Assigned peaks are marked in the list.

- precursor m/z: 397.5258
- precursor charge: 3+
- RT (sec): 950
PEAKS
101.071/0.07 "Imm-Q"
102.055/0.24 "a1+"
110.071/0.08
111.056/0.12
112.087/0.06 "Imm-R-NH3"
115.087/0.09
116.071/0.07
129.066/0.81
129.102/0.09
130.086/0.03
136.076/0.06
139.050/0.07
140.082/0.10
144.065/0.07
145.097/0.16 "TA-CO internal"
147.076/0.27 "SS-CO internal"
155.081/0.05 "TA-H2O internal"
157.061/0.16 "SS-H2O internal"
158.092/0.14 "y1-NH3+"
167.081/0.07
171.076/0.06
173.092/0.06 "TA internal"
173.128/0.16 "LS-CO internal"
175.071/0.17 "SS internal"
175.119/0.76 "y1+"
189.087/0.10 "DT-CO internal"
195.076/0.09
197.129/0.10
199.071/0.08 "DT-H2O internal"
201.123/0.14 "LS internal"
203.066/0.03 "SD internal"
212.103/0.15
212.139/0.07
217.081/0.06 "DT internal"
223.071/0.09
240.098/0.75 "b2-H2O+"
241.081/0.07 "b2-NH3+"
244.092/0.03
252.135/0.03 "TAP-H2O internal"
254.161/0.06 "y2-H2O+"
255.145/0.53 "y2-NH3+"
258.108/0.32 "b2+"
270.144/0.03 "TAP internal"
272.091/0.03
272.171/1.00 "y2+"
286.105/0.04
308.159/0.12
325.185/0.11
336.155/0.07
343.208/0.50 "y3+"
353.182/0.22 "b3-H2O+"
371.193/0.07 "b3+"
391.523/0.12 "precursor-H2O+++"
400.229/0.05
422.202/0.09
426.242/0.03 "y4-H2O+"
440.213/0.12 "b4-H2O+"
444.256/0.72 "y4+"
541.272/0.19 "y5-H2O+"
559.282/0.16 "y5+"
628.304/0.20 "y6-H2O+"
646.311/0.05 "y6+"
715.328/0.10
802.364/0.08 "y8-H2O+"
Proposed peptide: EQLSSSDTAPR
Est. probability: 0.99
Molecular formula: C47H79N15O21
Precursor error: -1.6 ppm
Matched intensity: 74%
Bond coverage: 8 of 10
From protein: Basic helix-loop-helix ARNT-like protein 1 (BMAL1, O00327)

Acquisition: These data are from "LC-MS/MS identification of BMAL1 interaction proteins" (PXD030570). Origin (species): Homo sapiens. Digestion: trypsin. The spectra come from Q Exactive, and fragmentation was by HCD.